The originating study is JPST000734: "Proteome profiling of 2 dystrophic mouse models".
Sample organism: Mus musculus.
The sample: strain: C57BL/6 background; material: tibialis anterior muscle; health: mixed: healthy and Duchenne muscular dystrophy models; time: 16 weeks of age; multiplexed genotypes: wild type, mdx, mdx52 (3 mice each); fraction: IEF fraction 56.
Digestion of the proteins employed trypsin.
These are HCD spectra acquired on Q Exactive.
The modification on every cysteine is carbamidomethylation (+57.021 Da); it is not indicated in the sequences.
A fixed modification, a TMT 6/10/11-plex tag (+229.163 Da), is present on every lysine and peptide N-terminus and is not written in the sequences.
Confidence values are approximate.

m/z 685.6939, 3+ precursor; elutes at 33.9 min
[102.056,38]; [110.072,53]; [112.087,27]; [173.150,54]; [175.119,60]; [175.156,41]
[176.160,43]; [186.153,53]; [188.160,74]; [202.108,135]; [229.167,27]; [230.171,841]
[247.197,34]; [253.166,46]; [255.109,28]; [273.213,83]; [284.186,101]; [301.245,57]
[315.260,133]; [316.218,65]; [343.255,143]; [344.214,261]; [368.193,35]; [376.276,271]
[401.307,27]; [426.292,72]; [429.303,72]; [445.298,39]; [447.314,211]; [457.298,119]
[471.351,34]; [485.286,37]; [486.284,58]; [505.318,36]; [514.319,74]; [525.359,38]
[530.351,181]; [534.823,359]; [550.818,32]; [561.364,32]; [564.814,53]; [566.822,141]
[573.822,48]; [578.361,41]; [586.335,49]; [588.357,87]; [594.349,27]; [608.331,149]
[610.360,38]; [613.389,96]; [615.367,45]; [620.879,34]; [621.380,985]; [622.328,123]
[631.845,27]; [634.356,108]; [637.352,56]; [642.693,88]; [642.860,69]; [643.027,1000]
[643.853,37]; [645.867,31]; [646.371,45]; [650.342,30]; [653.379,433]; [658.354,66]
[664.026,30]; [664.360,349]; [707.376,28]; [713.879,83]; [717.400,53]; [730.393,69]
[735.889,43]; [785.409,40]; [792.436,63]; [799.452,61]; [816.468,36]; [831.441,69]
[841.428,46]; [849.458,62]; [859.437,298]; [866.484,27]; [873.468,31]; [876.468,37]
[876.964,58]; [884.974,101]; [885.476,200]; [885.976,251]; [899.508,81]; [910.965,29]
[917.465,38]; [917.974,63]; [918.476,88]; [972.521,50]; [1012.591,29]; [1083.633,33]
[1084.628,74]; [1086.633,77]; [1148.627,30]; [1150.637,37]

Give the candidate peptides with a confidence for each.
  NLGESEIRDAM[+15.9949]M[+15.9949]AK (confident, 99%)

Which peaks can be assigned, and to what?
| m/z | ion |
|---|---|
| 376.276 | y(1) |
| 447.314 | y(2) |
| 594.349 | y(3) |
| 344.214 | b(1) |
| 457.298 | b(2) |
| 514.319 | b(3) |
| 730.393 | b(5) |
| 859.437 | b(6) |
| 972.521 | b(7) |
| 564.814 | b(8)²⁺ |
| 622.328 | b(9)²⁺ |
| 530.351 | y(3)-CH4SO |
| 841.428 | b(6)-H2O |
| 316.218 | a(1) |
| 429.303 | a(2) |
| 831.441 | a(6) |
| 664.360 | p-CH4SO³⁺ |
| 102.056 | immonium E |
| 112.087 | immonium R-NH3 |
| 230.171 | whole tag |

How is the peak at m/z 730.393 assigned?
The annotation at m/z 730.393 is b(5), which stands for the first 5 residues (NLGES), charge 1+.

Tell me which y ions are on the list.
y1, y2 and y3.

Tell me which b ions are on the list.
b1, b2, b3, b5, b6, b7, b8 and b9.